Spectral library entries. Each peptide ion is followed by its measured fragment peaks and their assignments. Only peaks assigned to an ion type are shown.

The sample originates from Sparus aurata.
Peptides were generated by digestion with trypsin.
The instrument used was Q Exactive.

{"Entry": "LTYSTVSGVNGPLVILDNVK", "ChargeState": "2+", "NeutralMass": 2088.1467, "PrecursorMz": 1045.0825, "data": [[147.112,121,"y1+"],[197.127,106,"b2-H2O+"],[215.137,176,"b2+"],[251.101,81,"internal YS"],[265.116,103,"internal TY"],[334.137,193,"internal TYS-H2O"],[352.148,80,"internal TYS"],[360.189,260,"b3-H2O+"],[360.221,127,"y3+"],[447.220,96,"b4-H2O+"],[475.247,205,"y4+"],[548.266,140,"b5-H2O+"],[588.331,440,"y5+"],[647.335,157,"b6-H2O+"],[701.414,504,"y6+"],[800.481,144,"y7+"],[1010.616,251,"y9+"],[1067.637,441,"y10+"],[1164.655,79,"y11-NH3+"],[1181.680,716,"y11+"],[1280.747,165,"y12+"],[1337.769,506,"y13+"],[1407.779,111,"y14-NH3+"],[1424.799,999,"y14+"],[1523.866,237,"y15+"]]}
Conf.: firm, 99%